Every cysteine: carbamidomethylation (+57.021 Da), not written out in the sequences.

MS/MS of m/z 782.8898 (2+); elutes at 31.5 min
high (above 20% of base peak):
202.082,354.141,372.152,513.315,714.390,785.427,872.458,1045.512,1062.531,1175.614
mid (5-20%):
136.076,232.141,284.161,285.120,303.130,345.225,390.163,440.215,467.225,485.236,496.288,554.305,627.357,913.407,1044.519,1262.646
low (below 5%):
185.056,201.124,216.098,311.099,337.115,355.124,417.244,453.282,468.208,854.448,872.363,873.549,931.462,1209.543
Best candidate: SNTSLW(kyn)SASNPALGR (90%)
Mods: oxidation to kynurenine on W6
Molecular formula: C65H105N21O24
Share of listed intensity explained: 84%
Cleavages seen: 11 of 14
Protein match: Uncharacterized protein (Fjoh_0601, A5FMD1)
Position in protein: 424-438
Taxon: Flavobacterium johnsoniae
Measured neutral mass: 1563.765 Da
Explained peaks: y(10) 1062.531, y(9) 872.458, y(8) 785.427, y(7) 714.390, y(5) 513.315, b(2) 202.082, y(11) 1175.614, b(4)-H2O 372.152, y(10)-NH3 1045.512, y(2) 232.141, y(12) 1262.646, y(10)-H2O 1044.519, y(6) 627.357, b(3) 303.130, b(5)-H2O 485.236, b(3)-H2O 285.120, y(3) 345.225, y(5)-NH3 496.288, b(4) 390.163, internal NT 216.098, internal SL 201.124, y(9)-H2O 854.448, b(2)-NH3 185.056

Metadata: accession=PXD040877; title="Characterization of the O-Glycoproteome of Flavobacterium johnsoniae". The sample was sourced from Flavobacterium johnsoniae UW101. The sample: strain: UW101; extract: SDS-PAGE gel bands, trypsin digest. Enzymatic digestion was performed using trypsin. Tandem mass spectra were obtained on Orbitrap Fusion Lumos.